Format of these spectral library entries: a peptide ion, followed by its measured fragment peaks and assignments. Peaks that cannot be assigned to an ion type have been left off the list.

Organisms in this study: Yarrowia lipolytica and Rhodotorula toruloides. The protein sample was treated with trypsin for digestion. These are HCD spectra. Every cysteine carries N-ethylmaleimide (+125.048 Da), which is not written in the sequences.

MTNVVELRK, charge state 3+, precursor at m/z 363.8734
(857.5203, 5%) "y7+"
(743.4759, 42%) "y6+"
(644.4079, 100%) "y5+"
(545.3387, 75%) "y4+"
(528.3102, 5%) "y4-NH3+"
(527.3299, 10%) "y4-H2O+"
(479.7860, 18%) "y8++"
(471.2687, 5%) "y8-NH3++"
(446.2046, 7%) "b4+"
(429.2624, 11%) "y7++"
(420.7488, 9%) "y7-NH3++"
(418.2079, 6%) "a4+"
(416.2969, 37%) "y3+"
(372.2407, 10%) "y6++"
(347.1371, 12%) "b3+"
(329.1277, 8%) "b3-H2O+"
(322.7057, 9%) "y5++"
(315.1650, 16%) "int. TNV"
(297.1530, 4%) "int. TNV-H2O"
(264.1683, 4%) "y4-H2O++"
(233.0948, 7%) "b2+"
(216.0965, 69%) "int. TN"
(214.1173, 9%) "int. NV"
(205.0985, 9%) "a2+"
(198.0866, 7%) "int. TN-H2O"
(188.1015, 5%) "int. TN-CO"
(186.1222, 32%) "int. NV-CO"
Certainty: very high, 99%

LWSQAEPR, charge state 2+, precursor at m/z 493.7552
(873.4169, 11%) "y7+"
(697.3277, 1%) "b6-H2O+"
(687.3409, 100%) "y6+"
(670.3132, 2%) "y6-NH3+"
(669.3312, 3%) "y6-H2O+"
(600.3094, 10%) "y5+"
(583.2820, 1%) "y5-NH3+"
(484.7503, 5%) "precursor-H2O++"
(472.2509, 10%) "y4+"
(437.2140, 3%) "y7++"
(428.7005, 4%) "y7-NH3++"
(428.2076, 3%) "y7-H2O++"
(401.2143, 3%) "y3+"
(387.2031, 2%) "b3+"
(335.1692, 3%) "y6-H2O++"
(300.1703, 20%) "b2+"
(272.1736, 39%) "y2+"
(255.1455, 4%) "y2-NH3+"
(216.0973, 1%) "int. SQ"
(175.1185, 1%) "y1+"
(159.0913, 5%) "Imm-W"
Certainty: very high, 99%